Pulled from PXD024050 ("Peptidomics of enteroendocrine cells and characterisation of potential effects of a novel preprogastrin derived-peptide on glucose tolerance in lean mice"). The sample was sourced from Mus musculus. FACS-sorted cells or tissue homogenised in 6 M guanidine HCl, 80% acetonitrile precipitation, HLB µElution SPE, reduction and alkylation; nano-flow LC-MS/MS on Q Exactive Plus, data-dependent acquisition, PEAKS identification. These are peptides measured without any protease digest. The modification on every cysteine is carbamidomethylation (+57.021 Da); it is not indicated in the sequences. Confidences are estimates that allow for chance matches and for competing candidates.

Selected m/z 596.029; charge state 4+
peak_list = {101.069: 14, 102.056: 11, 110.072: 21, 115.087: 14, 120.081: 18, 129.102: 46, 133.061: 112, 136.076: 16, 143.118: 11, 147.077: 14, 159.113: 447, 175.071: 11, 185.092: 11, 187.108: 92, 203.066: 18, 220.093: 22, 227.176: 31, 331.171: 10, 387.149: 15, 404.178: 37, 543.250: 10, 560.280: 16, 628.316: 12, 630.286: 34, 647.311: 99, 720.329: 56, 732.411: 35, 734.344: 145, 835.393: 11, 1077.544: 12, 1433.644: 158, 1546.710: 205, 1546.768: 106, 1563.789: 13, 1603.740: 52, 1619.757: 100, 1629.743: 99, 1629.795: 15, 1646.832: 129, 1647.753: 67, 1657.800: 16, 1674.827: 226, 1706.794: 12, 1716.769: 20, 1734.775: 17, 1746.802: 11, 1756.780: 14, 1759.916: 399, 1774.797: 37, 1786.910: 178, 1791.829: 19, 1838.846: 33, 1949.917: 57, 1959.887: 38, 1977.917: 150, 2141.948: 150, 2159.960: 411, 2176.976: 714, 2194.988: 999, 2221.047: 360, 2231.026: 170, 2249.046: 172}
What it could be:
#1 SVSSSSYRRMFGGSGTSSRPSSN [0.90]
Molecular formula: C95H153N33O37S
Calculated mass: 2380.0826 Da
Explained intensity: 65%
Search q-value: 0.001
Residues the ladder does not order: S1-V2, S3-G15, P20-S21
Fragment ions: 120.081 = F immonium, 133.061 = y1, 136.076 = Y immonium, 147.077 = int SS-CO, 159.113 = a2, 175.071 = int SS, 185.092 = int PS, 187.108 = b2, 203.066 = y2-NH3, 220.093 = y2, 331.171 = int SSR, 387.149 = y4-NH3, 404.178 = y4, 543.250 = y5-NH3, 560.280 = y5, 630.286 = y6-NH3, 647.311 = y6, 734.344 = y7, 835.393 = y8, 1546.710 = b15, 1619.757 = a16, 1629.743 = b16-H2O, 1647.753 = b16, 1706.794 = a17, 1716.769 = b17-H2O, 1734.775 = b17, 1949.917 = a19, 1977.917 = b19, 2176.976 = y21-H2O, 2194.988 = y21, 2221.047 = a22, 2231.026 = b22-H2O, 2249.046 = b22